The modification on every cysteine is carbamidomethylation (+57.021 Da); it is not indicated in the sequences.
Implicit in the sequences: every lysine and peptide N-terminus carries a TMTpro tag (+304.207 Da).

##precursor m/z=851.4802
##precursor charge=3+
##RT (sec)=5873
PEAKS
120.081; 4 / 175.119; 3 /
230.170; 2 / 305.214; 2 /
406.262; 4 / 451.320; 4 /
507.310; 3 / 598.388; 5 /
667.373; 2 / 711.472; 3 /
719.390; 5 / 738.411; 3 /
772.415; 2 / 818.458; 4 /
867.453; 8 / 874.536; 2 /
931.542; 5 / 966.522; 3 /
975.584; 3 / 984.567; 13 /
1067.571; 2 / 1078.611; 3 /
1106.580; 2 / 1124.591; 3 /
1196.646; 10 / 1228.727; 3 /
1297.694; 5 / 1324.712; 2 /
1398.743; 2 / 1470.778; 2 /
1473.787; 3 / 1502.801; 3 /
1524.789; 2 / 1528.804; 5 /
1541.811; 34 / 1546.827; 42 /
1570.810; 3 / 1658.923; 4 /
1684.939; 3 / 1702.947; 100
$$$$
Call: NTFAEVTGLSPGVTYLFK
Match probability: 98%
Modifications: only the fixed ones; Mass error: +0.2 ppm; Matched intensity: 16%; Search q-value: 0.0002; Species: Rattus norvegicus; Precursor neutral mass: 2551.419 Da; Order not shown by the fragments: N1-F3, L9-S10, P11-V13
Fragment ions: 120.081 -> immonium F, 305.214 -> intact tag, 451.320 -> y1, 598.388 -> y2, 667.373 -> b3, 711.472 -> y3, 738.411 -> b4, 867.453 -> b5, 874.536 -> y4, 966.522 -> b6, 975.584 -> y5, 1067.571 -> b7, 1106.580 -> b8-H2O, 1124.591 -> b8, 1228.727 -> y8, 1324.712 -> b10

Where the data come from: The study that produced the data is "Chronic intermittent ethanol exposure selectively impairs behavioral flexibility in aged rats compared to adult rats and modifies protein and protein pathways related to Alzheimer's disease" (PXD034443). Sample origin: Rattus norvegicus. Sample conditions: material: hippocampus; time: young adult (8 weeks old at start); tmt mix: ethanol gavage and water gavage rats; fraction: 17. The protease here was trypsin. Which instrument? Q Exactive HF.